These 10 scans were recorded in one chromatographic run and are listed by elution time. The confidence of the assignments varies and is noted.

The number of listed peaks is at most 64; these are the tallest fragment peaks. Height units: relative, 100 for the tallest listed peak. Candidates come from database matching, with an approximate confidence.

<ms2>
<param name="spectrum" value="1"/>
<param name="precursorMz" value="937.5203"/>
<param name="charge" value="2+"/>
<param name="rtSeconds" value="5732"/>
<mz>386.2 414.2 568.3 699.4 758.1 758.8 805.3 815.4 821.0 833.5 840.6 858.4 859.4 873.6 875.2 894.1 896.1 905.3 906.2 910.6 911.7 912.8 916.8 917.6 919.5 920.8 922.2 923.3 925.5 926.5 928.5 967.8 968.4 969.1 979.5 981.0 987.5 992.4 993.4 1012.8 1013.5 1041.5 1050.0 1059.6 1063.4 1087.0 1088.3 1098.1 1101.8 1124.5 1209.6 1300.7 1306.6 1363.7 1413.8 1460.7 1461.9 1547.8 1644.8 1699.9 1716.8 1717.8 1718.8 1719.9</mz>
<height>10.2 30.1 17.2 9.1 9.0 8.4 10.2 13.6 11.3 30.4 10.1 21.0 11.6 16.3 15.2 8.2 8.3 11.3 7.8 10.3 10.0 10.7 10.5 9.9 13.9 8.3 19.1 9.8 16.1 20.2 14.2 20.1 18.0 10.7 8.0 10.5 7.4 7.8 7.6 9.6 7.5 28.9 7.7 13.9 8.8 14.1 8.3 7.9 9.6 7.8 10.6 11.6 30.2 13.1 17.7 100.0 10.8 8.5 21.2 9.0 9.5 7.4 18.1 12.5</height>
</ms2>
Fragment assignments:
1209.6 → y11
1306.6 → y12
1363.7 → y13
1460.7 → y14
1547.8 → y15
414.2 → b2
568.3 → b4
833.5 → b7
1059.6 → b9
1300.7 → b11
1413.8 → b12
1699.9 → b15
386.2 → a2
815.4 → y7 or b7-H2O
1041.5 → y9 or b9-H2O
928.5 → precursor-H2O++
1461.9 → y14 M+1
Candidate sequences: {"(tmt)-PSPGPPAPEQLLSQAR": 0.99}

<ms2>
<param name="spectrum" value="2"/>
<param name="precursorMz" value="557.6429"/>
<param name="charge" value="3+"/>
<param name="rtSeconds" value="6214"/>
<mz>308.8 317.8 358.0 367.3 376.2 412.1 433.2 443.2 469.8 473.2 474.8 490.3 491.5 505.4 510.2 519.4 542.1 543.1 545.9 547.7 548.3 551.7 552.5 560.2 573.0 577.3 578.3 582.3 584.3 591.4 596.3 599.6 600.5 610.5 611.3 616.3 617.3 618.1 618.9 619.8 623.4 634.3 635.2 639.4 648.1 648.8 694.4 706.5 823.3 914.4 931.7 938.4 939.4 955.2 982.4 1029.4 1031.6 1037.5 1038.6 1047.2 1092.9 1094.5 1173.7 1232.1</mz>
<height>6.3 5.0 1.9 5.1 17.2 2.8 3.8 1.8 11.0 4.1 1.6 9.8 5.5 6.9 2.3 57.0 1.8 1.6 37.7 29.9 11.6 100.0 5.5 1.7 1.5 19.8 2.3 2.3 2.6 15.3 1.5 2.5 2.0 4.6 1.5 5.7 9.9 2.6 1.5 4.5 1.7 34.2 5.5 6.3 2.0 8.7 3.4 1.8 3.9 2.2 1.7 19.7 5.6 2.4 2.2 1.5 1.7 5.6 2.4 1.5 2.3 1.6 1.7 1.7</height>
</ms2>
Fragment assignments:
376.2 → y1
490.3 → y2
577.3 → y3
634.3 → y4
317.8 → y4++
367.3 → y5++
694.4 → b4
823.3 → b5
938.4 → b6
469.8 → b6++
1037.5 → b7
519.4 → b7++
547.7 → b8++
591.4 → b9++
473.2 → y2-NH3
616.3 → y4-H2O
617.3 → y4-NH3
510.2 → b7-H2O++
582.3 → b9-H2O++
639.4 → b10-H2O++
551.7 → precursor-H2O+++
578.3 → y3 M+1
618.1 → y4-NH3 M+1
635.2 → y4 M+1
939.4 → b6 M+1
1038.6 → b7 M+1
Candidate sequences: {"(tmt)-VFFAEDVGSNK(tmt)": 0.99}

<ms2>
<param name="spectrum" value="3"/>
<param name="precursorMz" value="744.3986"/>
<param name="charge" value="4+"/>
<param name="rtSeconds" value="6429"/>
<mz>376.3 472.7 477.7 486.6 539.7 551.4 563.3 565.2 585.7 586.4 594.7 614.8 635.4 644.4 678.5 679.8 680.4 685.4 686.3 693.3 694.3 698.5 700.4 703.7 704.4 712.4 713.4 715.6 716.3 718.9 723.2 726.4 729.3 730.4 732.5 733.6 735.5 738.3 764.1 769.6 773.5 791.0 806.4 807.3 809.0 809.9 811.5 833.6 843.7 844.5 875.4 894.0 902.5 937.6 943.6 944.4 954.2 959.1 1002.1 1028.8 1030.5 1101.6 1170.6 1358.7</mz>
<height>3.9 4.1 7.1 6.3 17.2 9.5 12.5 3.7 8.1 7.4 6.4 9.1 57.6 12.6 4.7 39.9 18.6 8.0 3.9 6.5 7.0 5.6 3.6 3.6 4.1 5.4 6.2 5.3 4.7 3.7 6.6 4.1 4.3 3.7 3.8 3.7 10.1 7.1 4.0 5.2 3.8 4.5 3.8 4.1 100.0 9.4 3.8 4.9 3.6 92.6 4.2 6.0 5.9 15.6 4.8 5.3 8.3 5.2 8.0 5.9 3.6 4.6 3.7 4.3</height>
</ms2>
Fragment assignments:
376.3 → y1
716.3 → y4
614.8 → y9++
809.0 → y12++
539.7 → y12+++
844.5 → y13++
563.3 → y13+++
937.6 → y15++
1002.1 → y16++
586.4 → b4
685.4 → b5
1101.6 → b8
551.4 → b8++
644.4 → b10++
1358.7 → b11
679.8 → b11++
902.5 → b15++
686.3 → b5 M+1
Candidate sequences: {"(tmt)-SAVVVTWESVAPYQGPSRDPDQK(tmt)": 0.99}

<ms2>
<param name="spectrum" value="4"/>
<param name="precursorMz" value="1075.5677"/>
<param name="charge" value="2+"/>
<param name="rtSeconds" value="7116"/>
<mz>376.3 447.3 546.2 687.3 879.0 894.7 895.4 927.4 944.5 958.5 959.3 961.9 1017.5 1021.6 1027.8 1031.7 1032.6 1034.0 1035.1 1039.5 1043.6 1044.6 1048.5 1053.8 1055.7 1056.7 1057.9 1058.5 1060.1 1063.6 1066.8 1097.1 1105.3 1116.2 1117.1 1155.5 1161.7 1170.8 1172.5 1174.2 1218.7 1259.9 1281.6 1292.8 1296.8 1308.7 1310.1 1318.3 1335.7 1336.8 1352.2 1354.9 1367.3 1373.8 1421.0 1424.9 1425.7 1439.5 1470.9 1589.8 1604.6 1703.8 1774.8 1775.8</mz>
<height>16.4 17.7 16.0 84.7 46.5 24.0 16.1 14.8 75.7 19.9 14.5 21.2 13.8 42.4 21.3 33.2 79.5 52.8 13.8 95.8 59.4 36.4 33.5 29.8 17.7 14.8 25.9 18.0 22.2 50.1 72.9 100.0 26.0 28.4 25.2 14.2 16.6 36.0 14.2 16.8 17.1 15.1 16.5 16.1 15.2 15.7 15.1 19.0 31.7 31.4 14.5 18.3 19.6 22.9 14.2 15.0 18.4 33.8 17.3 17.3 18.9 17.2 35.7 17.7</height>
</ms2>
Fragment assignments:
376.3 → y1
447.3 → y2
546.2 → y3
944.5 → y6
1172.5 → y8
1373.8 → y10
687.3 → y10++
1589.8 → y12
961.9 → y14++
1604.6 → b13
1703.8 → b14
1774.8 → b15
1066.8 → precursor-H2O++
Candidate sequences: {"NIFWTDSNLDRIEVAK(tmt)": 0.90}

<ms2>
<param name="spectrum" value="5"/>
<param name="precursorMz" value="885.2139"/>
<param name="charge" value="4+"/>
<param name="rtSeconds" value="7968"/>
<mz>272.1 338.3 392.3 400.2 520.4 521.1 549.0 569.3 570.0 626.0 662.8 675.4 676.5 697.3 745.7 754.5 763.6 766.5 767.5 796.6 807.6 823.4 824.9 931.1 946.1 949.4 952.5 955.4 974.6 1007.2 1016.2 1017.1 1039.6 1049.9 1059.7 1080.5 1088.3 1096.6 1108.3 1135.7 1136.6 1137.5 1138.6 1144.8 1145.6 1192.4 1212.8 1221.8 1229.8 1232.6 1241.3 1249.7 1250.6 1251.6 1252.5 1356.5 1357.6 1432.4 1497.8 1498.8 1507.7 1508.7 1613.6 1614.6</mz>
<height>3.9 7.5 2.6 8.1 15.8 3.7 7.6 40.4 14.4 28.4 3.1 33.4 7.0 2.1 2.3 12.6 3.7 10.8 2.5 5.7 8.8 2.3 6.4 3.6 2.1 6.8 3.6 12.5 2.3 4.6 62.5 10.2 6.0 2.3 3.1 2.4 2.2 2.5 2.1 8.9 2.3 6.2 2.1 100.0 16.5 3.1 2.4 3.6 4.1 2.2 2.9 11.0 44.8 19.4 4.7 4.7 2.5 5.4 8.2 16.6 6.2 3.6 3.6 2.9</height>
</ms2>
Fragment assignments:
1039.6 → y8
520.4 → y8++
1096.6 → y9
549.0 → y9++
662.8 → y11++
796.6 → y14++
824.9 → y15++
931.1 → y17++
1016.2 → y19++
1059.7 → y20++
1088.3 → y21++
1144.8 → y22++
1229.8 → y24++
400.2 → b2
766.5 → b6
823.4 → b7
952.5 → b8
1080.5 → b9
1137.5 → b10
569.3 → b10++
1250.6 → b11
626.0 → b11++
1507.7 → b14
1135.7 → y22-H2O++
1232.6 → b11-H2O
1212.8 → b24-H2O++
1241.3 → b25-H2O++
754.5 → y5-H2O or b14++
767.5 → b6 M+1
1138.6 → b10 M+1
1251.6 → b11 M+1
1508.7 → b14 M+1
Candidate sequences: {"(tmt)-GIP(ox)GPVGEQGLP(ox)GSP(ox)GPDGPP(ox)GPMGPP(ox)GLP(ox)GLK(tmt)": 0.65}

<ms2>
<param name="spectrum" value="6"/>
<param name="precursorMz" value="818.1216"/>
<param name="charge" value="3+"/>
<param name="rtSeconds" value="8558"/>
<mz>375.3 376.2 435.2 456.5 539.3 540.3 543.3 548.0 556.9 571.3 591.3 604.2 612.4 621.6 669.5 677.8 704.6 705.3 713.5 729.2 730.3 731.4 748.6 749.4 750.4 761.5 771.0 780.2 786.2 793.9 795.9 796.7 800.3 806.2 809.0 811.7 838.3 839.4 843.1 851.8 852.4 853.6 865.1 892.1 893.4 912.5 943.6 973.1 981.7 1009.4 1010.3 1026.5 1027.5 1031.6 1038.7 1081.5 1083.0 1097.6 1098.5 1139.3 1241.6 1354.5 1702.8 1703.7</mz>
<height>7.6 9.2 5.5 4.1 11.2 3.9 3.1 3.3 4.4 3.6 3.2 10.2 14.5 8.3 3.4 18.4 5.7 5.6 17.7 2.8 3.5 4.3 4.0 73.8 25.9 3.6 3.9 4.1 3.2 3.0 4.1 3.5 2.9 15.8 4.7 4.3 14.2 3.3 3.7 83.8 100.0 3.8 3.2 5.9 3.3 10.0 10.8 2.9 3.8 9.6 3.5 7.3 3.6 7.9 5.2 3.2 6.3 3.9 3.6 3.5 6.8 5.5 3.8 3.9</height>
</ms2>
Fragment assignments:
376.2 → y1
539.3 → y2
749.4 → y4
375.3 → y4++
912.5 → y5
1026.5 → y6
1097.6 → y7
571.3 → b3
556.9 → b8++
1241.6 → b9
621.6 → b9++
1354.5 → b10
677.8 → b10++
713.5 → b11++
1702.8 → b13
851.8 → b13++
1038.7 → b16++
731.4 → y4-H2O
612.4 → b9-H2O++
761.5 → b12-H2O++
843.1 → b13-H2O++
543.3 → a3
540.3 → y2 M+1
750.4 → y4 M+1
1027.5 → y6 M+1
1703.7 → b13 M+1
Candidate sequences: {"(tmt)-LLDPQTNTEIANYPIYK(tmt) selected as M+1": 0.65, "(tmt)-LLDPQTNTEIAN(deam)YPIYK(tmt)": 0.25}
Either deamidation, or the instrument picked a heavier isotope.

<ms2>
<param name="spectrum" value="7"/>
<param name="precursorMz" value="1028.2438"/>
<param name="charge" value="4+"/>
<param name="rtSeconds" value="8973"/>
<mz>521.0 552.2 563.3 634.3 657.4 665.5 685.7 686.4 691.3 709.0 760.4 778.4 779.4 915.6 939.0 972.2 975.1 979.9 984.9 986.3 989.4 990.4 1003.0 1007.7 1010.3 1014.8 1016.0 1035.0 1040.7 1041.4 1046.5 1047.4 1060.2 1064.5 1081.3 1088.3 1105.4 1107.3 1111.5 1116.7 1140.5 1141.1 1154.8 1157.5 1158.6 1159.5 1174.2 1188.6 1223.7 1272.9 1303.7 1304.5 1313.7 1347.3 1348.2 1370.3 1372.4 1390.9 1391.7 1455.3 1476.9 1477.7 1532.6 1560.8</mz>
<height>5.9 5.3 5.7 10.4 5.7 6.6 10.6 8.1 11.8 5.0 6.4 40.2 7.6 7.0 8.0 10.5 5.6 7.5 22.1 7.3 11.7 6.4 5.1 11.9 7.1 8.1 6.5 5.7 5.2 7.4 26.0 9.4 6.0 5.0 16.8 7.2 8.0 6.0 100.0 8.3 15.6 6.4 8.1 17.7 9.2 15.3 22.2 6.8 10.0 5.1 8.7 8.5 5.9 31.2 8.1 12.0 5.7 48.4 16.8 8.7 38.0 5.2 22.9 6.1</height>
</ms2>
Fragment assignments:
989.4 → y10
1157.5 → y12
657.4 → y13++
685.7 → y14++
915.6 → y18++
972.2 → y19++
1007.7 → y20++
1081.3 → y21++
1116.7 → y22++
1174.2 → y23++
1223.7 → y24++
1303.7 → y25++
1347.3 → y26++
1390.9 → y27++
1455.3 → y28++
1532.6 → y30++
1111.5 → y34+++
563.3 → b3
634.3 → b4
778.4 → b6
1046.5 → b10
1370.3 → b26++
1476.9 → b28++
760.4 → b6-H2O
691.3 → b5 or y6
1140.5 → b22++ or y12-NH3
779.4 → b6 M+1
990.4 → y10 M+1
1047.4 → b10 M+1
1158.6 → y12 M+1
Candidate sequences: {"(tmt)-YGLAGSPGGGPGESSC(cam)VDAFALC(cam)DALGRPAAAGVGSGEWR selected as M+1": 0.99}

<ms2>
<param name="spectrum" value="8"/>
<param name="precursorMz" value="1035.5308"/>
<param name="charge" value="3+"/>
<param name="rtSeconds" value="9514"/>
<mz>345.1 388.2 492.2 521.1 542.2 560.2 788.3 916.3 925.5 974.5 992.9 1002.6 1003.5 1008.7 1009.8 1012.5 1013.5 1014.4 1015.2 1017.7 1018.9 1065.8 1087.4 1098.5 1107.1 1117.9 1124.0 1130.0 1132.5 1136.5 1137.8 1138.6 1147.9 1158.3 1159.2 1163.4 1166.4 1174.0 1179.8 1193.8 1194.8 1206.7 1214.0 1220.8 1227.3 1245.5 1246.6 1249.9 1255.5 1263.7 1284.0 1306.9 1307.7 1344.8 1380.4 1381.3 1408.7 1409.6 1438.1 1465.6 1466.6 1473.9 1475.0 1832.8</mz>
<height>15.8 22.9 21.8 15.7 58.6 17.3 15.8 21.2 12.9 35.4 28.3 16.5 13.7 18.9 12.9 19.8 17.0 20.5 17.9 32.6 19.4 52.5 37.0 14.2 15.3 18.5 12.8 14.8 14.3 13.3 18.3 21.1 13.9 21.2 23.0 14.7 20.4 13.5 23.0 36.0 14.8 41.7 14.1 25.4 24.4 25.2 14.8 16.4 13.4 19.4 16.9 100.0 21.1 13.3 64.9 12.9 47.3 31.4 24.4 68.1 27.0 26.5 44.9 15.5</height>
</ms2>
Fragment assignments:
388.2 → y3
560.2 → y5
1002.6 → y9
1065.8 → y21++
1159.2 → y23++
1306.9 → y27++
1380.4 → y28++
345.1 → b1
492.2 → b2
788.3 → b6
974.5 → b8
1087.4 → b9
1245.5 → b11
1408.7 → b12
916.3 → b17++
542.2 → y5-H2O
1255.5 → y12-H2O
1206.7 → b23-H2O++
1465.6 → b13 or b28++
1246.6 → b11 M+1
1409.6 → b12 M+1
Candidate sequences: {"(tmt)-DFPGAAGEISAYGPGLVSIAVVQ(deam)DGDGRR": 0.50, "(tmt)-DFPGAAGEISAYGPGLVSIAVVQDGDGRR selected as M+1": 0.20}
Either deamidation, or the instrument picked a heavier isotope.

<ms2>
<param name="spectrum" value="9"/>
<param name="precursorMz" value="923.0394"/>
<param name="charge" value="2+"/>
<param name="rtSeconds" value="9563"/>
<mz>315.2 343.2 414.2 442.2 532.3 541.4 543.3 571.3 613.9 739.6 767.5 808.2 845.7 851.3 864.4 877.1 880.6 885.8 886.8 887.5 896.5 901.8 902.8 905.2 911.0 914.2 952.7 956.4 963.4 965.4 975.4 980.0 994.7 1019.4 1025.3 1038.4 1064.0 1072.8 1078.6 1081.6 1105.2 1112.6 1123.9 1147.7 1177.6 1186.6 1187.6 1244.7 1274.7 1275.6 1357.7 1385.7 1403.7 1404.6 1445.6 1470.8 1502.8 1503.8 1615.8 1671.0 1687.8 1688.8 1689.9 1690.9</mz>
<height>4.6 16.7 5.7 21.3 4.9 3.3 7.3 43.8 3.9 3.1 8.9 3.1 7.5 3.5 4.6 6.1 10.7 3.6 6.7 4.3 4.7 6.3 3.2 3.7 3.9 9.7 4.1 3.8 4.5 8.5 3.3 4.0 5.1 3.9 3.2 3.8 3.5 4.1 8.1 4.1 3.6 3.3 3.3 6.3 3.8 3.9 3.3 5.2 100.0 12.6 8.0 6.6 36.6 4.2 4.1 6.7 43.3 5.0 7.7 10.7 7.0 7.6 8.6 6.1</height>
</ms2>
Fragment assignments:
851.3 → y7
965.4 → y8
1078.6 → y9
1177.6 → y10
1274.7 → y11
1403.7 → y12
1502.8 → y13
343.2 → b1
442.2 → b2
571.3 → b3
767.5 → b5
880.6 → b6
994.7 → b7
1081.6 → b8
1244.7 → b9
1357.7 → b10
1470.8 → b11
1671.0 → b13
1385.7 → y12-H2O
315.2 → a1
414.2 → a2
543.3 → a3
739.6 → a5
914.2 → precursor-H2O++
1275.6 → y11 M+1
1404.6 → y12 M+1
1503.8 → y13 M+1
Candidate sequences: {"(tmt)-LVEPVINSYLLAER": 0.99}

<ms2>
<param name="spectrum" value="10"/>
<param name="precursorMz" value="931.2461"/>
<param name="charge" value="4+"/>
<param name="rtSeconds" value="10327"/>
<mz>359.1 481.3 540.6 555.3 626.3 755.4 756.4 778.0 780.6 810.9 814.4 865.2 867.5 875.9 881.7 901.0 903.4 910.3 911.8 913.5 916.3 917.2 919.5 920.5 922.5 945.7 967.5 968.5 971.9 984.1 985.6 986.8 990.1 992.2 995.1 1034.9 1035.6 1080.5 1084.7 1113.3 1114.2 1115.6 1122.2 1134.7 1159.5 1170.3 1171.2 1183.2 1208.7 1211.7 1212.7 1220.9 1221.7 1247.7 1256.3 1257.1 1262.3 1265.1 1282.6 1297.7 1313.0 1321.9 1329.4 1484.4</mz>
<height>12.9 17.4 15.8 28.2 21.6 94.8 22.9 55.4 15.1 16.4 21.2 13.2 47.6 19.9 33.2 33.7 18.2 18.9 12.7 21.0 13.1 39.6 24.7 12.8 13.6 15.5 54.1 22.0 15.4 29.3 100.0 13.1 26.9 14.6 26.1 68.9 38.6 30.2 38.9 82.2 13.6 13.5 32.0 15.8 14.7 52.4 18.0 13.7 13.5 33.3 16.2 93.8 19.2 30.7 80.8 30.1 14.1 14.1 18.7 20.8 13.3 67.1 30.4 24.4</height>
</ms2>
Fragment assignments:
968.5 → y8
810.9 → y14++
867.5 → y15++
917.2 → y16++
985.6 → y17++
1034.9 → y18++
1084.7 → y19++
1113.3 → y20++
1170.3 → y21++
780.6 → y21+++
1220.9 → y22++
814.4 → y22+++
1256.3 → y23++
1321.9 → y24++
881.7 → y24+++
1484.4 → y27++
990.1 → y27+++
1122.2 → y31+++
359.1 → b1
555.3 → b3
626.3 → b4
755.4 → b5
967.5 → b7
1080.5 → b8
1211.7 → b9
1282.6 → b10
945.7 → b16++
995.1 → b17++
1159.5 → b20++
1208.7 → b21++
1265.1 → b22++
1329.4 → b23++
756.4 → b5 M+1
1212.7 → b9 M+1
Candidate sequences: {"(tmt)-EPVAEPDIMATNGVVHVITNVLQPPAN(deam)RPQER": 0.45, "(tmt)-EPVAEPDIMATNGVVHVITNVLQPPANRPQ(deam)ER": 0.40}
These differ only in where the modification sits.

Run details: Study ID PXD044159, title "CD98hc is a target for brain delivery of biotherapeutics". Biological source: Homo sapiens. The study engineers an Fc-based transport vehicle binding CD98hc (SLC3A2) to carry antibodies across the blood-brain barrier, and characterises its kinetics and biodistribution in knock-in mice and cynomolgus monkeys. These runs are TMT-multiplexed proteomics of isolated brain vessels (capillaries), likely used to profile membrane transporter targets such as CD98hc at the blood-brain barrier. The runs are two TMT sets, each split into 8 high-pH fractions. Enzymatic digestion was performed using trypsin. Data were collected with CID fragmentation on Orbitrap Fusion. Fragment m/z values are accurate only to about 0.5.